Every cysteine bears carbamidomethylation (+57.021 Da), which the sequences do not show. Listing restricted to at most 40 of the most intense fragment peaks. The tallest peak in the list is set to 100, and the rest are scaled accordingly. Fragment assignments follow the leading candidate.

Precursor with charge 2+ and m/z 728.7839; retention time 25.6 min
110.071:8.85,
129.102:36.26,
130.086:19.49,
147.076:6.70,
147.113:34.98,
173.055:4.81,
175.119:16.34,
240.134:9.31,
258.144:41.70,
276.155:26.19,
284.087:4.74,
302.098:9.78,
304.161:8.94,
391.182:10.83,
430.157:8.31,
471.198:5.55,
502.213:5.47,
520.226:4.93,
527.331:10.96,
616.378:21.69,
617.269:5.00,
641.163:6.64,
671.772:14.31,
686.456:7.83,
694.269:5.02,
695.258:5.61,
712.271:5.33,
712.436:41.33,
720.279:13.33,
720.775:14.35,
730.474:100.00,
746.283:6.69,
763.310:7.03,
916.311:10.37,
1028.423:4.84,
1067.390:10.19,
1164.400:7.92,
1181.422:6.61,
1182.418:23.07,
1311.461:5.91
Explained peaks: y1-H2O (129.102) | y1-NH3 (130.086) | y1 (147.113) | b2 (173.055) | y2-H2O (258.144) | y2 (276.155) | b3-H2O (284.087) | b3 (302.098) | y3 (391.182) | b4 (430.157) | y4-H2O (502.213) | y4 (520.226) | b6 (694.269) | p-NH3++ (720.279) | p-NH3++ isotope (720.775) | y6-NH3 (746.283) | y6 (763.310) | b10-NH3 (1164.400) | b10 (1181.422)
ID: DGEQIENEEDEK + a sodium ion in place of a proton (+21.982 Da) (site open)
How sure: 0.90
Close rivals: none
Protein match: Neural cell adhesion molecule 1 (NCAM1, P31836)
Species: Bos taurus
Observed mass: 1455.553 Da

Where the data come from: The sample was prepared from Bos taurus. Recorded for this sample: material: rod outer segment membranes. Proteins were cut into peptides with trypsin. Instrument: Orbitrap Exploris 480 (fragmentation by HCD).